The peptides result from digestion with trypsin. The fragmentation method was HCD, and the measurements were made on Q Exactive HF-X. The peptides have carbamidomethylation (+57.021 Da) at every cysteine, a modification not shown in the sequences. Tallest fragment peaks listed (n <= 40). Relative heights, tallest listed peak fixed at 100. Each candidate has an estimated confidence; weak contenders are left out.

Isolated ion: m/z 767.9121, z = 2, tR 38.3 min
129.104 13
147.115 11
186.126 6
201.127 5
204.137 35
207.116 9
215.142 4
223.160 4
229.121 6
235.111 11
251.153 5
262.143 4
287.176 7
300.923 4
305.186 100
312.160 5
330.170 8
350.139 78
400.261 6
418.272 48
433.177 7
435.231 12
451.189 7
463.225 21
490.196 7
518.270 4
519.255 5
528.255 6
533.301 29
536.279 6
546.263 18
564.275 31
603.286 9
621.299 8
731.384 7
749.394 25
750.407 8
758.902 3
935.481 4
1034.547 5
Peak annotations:
147.115  y1 +K
262.143  y2 +D
935.481  y9
1034.547  y10 +V
186.126  b2 +KG
129.104  y1-H2O
758.902  precursor-H2O(2+)
Leading candidate: KGDTVVATVSSVEDK
Estimated confidence: 90%
Modified residues: none
Chemical formula: C64H111N17O26
Calculated monoisotopic mass: 1533.7886 Da
Share of listed intensity explained: 8%
Backbone bonds with an ion: 5 of 14
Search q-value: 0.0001
Taxon: Brochothrix thermosphacta
Neutral mass: 1533.810 Da